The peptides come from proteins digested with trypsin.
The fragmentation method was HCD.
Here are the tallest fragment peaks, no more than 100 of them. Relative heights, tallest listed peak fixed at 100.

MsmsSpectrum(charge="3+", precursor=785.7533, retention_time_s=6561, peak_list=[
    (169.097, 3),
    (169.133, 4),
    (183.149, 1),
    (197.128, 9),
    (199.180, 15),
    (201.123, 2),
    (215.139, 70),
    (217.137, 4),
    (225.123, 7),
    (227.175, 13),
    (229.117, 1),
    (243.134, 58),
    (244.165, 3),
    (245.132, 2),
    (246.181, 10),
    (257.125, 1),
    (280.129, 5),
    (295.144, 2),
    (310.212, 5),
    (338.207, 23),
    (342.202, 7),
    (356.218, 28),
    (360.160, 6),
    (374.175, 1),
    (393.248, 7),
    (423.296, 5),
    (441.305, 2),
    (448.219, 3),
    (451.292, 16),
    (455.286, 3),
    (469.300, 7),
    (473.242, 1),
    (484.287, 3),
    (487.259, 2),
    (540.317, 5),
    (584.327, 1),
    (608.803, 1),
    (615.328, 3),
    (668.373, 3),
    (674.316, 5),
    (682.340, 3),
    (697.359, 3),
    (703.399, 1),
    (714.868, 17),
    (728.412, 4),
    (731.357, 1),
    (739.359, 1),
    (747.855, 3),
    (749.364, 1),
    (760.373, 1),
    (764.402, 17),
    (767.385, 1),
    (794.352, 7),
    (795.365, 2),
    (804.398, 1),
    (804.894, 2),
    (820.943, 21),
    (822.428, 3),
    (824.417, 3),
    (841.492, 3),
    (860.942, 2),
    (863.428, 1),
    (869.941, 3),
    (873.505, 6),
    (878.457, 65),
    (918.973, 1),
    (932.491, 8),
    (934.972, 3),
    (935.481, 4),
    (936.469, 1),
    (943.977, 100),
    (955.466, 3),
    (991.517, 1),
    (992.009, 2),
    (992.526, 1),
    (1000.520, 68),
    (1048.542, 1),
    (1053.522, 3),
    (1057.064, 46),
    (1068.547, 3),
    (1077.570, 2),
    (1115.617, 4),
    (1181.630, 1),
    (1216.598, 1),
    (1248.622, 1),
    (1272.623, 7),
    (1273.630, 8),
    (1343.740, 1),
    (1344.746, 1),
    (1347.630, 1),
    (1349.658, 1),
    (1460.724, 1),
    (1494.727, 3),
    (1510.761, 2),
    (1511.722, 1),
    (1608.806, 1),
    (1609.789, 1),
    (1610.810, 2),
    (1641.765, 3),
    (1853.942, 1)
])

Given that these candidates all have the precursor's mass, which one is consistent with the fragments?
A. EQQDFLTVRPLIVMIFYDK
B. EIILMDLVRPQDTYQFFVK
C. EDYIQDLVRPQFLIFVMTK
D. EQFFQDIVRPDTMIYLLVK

B: EIILMDLVRPQDTYQFFVK.

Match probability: 99%
Annotated peaks: [(246.181, "y2"), (393.248, "y3"), (197.128, "y3^2"), (540.317, "y4"), (668.373, "y5"), (932.491, "y7"), (1272.623, "y10"), (714.868, "y11^2"), (764.402, "y12^2"), (820.943, "y13^2"), (878.457, "y14^2"), (943.977, "y15^2"), (1000.520, "y16^2"), (1057.064, "y17^2"), (243.134, "b2"), (356.218, "b3"), (469.300, "b4"), (1510.761, "y12-NH3"), (869.941, "y14-NH3^2"), (934.972, "y15-H2O^2"), (991.517, "y16-H2O^2"), (992.009, "y16-NH3^2"), (1048.542, "y17-NH3^2"), (225.123, "b2-H2O"), (338.207, "b3-H2O"), (451.292, "b4-H2O"), (697.359, "b6-H2O"), (215.139, "a2"), (441.305, "a4"), (199.180, "int II-CO"), (201.123, "int DL-CO"), (217.137, "int LM-CO"), (227.175, "int II"), (229.117, "int DL"), (245.132, "int LM"), (295.144, "int FF"), (360.160, "int LMD"), (473.242, "int ILMD"), (484.287, "int DLVR"), (935.481, "y15-H2O^2+i"), (1273.630, "y10+i")]